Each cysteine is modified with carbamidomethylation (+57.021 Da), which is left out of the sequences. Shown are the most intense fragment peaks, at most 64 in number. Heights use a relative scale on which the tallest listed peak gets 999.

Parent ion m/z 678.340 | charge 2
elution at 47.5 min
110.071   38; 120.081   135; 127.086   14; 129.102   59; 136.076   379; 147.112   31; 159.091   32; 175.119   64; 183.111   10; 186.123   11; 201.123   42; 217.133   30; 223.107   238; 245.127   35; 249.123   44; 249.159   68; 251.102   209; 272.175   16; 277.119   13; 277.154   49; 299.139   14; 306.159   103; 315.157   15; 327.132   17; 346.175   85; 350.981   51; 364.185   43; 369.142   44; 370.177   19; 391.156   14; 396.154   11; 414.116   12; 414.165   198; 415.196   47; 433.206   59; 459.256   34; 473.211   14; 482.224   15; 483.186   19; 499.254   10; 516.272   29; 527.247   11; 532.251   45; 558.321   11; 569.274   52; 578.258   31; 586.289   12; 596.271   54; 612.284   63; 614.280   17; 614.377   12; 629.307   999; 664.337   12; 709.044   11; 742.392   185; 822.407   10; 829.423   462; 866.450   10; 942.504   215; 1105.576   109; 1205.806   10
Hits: {"SYYLSLPPEMR": 0.99}
Modifications: none
Chemical formula: C62H94N14O18S
Theoretical neutral mass: 1354.6591 Da
Share of listed intensity explained: 79%
Backbone bonds with an ion: 8 of 10
From protein: Asparagine synthetase [glutamine-hydrolyzing] (ASNS, P08243)
Species: Homo sapiens
Precursor neutral mass: 1354.665 Da
Ions assigned: {"629.307": "y5", "829.423": "y7", "136.076": "imm(Y)", "223.107": "a2", "942.504": "y8", "251.102": "b2", "414.165": "b3", "742.392": "y6", "1105.576": "y9", "306.159": "y2", "346.175": "int. YLS-H2O", "249.159": "int. YL-CO", "175.119": "y1", "612.284": "y5-NH3", "596.271": "b5-H2O", "277.154": "int. YL", "532.251": "y4", "364.185": "int. YLS", "201.123": "int. LS", "327.132": "int. YY", "614.280": "b5", "315.157": "y5^2", "299.139": "int. YY-CO", "586.289": "a5", "527.247": "b4", "396.154": "b3-H2O", "183.111": "int. LS-H2O", "499.254": "a4"}

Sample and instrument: The sample was obtained from Homo sapiens. MS2 fragmentation method: HCD.